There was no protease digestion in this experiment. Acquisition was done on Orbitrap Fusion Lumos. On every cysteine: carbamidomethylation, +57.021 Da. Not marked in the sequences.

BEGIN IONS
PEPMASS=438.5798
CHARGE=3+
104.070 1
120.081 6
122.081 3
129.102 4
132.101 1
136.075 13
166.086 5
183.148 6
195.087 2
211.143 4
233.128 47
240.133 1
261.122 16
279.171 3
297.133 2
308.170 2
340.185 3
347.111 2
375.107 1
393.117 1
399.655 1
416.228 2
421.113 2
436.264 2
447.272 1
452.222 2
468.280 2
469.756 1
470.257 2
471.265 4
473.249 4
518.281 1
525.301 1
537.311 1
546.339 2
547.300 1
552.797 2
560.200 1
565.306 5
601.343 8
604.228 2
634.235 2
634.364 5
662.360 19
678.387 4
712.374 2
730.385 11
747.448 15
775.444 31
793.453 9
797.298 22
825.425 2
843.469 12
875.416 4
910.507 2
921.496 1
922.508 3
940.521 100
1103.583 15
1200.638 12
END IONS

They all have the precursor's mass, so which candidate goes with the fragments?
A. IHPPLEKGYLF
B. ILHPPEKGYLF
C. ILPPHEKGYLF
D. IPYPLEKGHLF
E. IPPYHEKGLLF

Answer: D, IPYPLEKGHLF. How many b and y ions match? 4 for A, 4 for B, 4 for C, 12 for D and 8 for E.

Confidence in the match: 99%
Assignments: 120.081 is imm(F), 136.075 is imm(Y), 166.086 is y1, 183.148 is a2, 195.087 is int(GH), 211.143 is b2, 233.128 is int(PY-28), 261.122 is int(PY), 279.171 is y2, 308.170 is int(GHL), 340.185 is int(PLE), 416.228 is y3, 436.264 is int(KGHL), 452.222 is int(EKGH), 468.280 is int(PLEK), 473.249 is y4, 518.281 is b9^2+, 525.301 is int(PLEKG), 601.343 is y5, 662.360 is int(PLEKGH), 712.374 is y6-18, 730.385 is y6, 843.469 is y7, 922.508 is y8-18, 940.521 is y8, 1103.583 is y9, 1200.638 is y10